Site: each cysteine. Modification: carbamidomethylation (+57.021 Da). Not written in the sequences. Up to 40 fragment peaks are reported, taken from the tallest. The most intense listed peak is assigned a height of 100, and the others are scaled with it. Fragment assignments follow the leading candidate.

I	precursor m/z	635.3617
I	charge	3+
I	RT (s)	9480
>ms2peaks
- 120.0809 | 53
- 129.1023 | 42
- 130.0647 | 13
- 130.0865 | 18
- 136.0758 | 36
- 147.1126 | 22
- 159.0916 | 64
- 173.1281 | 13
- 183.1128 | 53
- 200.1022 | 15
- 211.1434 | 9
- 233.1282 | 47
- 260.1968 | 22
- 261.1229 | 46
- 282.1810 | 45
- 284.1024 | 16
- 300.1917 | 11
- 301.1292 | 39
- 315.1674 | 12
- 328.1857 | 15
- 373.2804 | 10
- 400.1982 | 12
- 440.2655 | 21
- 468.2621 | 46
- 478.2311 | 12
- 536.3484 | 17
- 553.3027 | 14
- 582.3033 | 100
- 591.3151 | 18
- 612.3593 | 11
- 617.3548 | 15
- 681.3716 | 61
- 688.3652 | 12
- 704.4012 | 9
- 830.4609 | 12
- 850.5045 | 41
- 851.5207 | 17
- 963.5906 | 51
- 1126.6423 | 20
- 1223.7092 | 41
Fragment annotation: {"b5": 582.3033, "immonium W": 159.0916, "b6": 681.3716, "b2": 183.1128, "y8": 963.5906, "PY-CO internal": 233.1282, "b4": 468.2621, "PY internal": 261.1229, "b3": 282.1810, "y1-H2O": 129.1023, "y10": 1223.7092, "y7": 850.5045, "WN internal": 301.1292, "immonium Y": 136.0758, "y2": 260.1968, "y1": 147.1126, "a4": 440.2655, "y9": 1126.6423, "y1-NH3": 130.0865, "y4": 536.3484, "VWN internal": 400.1982, "ISN internal": 315.1674, "PYISNI internal": 688.3652, "YISN internal": 478.2311, "y10^2": 612.3593, "y3": 373.2804}
Assignment: [Delta:H(2)C(2)]-VGVWNVPYISNIYLIK (confidence 90%)
Modifications: an acetaldehyde adduct on the N-terminus
Calculated mass: 1903.0608 Da
Mass error: +1.3 ppm
Matched intensity: 80%
Taxon: Homo sapiens
Observed mass: 1903.063 Da
Order taken from the database: V1-G2, S10-I12

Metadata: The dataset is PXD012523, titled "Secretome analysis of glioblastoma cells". The sample derives from Homo sapiens. Conditions of this sample: strain: LN308 glioblastoma cell line; material: conditioned medium (secretome); medium: serum-free DMEM; extract: ethanol-precipitated proteins, tryptic digest. The digest was prepared with trypsin. Data were collected on Q Exactive.